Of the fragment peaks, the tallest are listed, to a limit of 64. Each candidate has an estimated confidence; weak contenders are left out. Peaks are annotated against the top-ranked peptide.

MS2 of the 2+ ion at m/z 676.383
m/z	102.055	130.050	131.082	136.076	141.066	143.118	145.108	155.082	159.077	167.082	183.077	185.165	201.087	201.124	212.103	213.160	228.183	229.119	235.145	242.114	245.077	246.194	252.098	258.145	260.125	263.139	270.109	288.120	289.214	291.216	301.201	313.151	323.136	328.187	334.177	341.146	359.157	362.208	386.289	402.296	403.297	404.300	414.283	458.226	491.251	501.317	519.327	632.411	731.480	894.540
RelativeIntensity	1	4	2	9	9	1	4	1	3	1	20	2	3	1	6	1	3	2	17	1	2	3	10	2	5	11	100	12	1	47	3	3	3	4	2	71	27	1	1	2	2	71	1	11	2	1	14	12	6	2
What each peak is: a1 (102.055), b1 (130.050), int(AS-CO) (131.082), Y immonium (136.076), int(AS-H2O) (141.066), int(AS) (159.077), b2-H2O (183.077), int(VL-CO) (185.165), b2 (201.087), int(LD-CO) (201.124), int(VL) (213.160), int(LD) (229.119), int(VY-CO) (235.145), int(SAV) (258.145), a3 (260.125), int(VY) (263.139), b3-H2O (270.109), b3 (288.120), y1 (291.216), int(VLD) (328.187), int(AVY) (334.177), b4-H2O (341.146), b4 (359.157), int(VYV) (362.208), y2-H2O (386.289), y2 (404.300), b5 (458.226), int(YVLD) (491.251), y3-H2O (501.317), y3 (519.327), y4 (632.411), y5 (731.480), y6 (894.540)
Peptide call: [+42.0106]-SASAVYVLDLK[+144.1021] [99%]
Intensity explained: 91%; Species: Homo sapiens; Measured neutral mass: 1350.751 Da

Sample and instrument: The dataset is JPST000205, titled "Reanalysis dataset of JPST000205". Organism: Homo sapiens. Sample details: strain: HCT116; material: cells; health: colorectal cancer; itraq mix: metastatic clone (116, 117) vs non-metastatic parent clone (114, 115). Cleaved with trypsin. Spectrometer: LTQ Orbitrap Velos.